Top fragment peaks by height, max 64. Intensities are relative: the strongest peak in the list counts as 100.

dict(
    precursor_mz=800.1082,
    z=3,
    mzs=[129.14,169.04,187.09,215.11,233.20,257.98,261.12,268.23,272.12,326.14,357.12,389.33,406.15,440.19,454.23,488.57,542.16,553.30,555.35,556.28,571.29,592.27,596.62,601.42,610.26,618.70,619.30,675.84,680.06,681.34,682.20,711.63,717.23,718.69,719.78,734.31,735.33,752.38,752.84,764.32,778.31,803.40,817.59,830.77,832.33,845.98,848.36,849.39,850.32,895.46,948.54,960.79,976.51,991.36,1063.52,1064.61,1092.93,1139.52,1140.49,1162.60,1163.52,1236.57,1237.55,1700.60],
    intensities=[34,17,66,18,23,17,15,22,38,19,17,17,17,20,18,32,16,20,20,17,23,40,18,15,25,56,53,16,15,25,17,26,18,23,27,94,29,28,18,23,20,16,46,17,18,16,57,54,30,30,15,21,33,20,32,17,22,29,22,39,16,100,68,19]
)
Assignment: TLGAEVKPVPAVPYKNPNNYVK 0.99
PTMs: none
Calculated monoisotopic mass: 2397.3056 Da
Matched intensity: 58%
Source protein: cysteine synthase (Tery_4742, Q10VM5)
Species: Trichodesmium erythraeum
Labelled peaks: y10 (1236.57), y6 (734.31), y10 M+1 (1237.55), a2 (187.09), y7 (848.36), y10^2+ (618.70), y5-H2O (619.30), b12 (1162.60), b3 (272.12), y1-H2O (129.14), y8 (976.51), b11 (1063.52), b9 (895.46), y9 (1139.52), y6 M+1 (735.33), y13^2+ (752.38), b7-H2O (681.34), y16^3+ (610.26), b6 (571.29), b20^3+ (718.69), y9 M+1 (1140.49), y20^2+ (1092.93), b6-H2O (553.30), b8-H2O (778.31), b5-H2O (454.23), b2 (215.11), y6-NH3 (717.23), b11 M+1 (1064.61), b12 M+1 (1163.52)

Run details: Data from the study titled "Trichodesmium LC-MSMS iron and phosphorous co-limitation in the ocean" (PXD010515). Biological source: Trichodesmium erythraeum IMS101. Sample conditions: strain: IMS101. Peptides were generated by digestion with trypsin. Instrument of acquisition: Orbitrap Fusion. Fragment masses are of low resolution, good to about 0.5 m/z.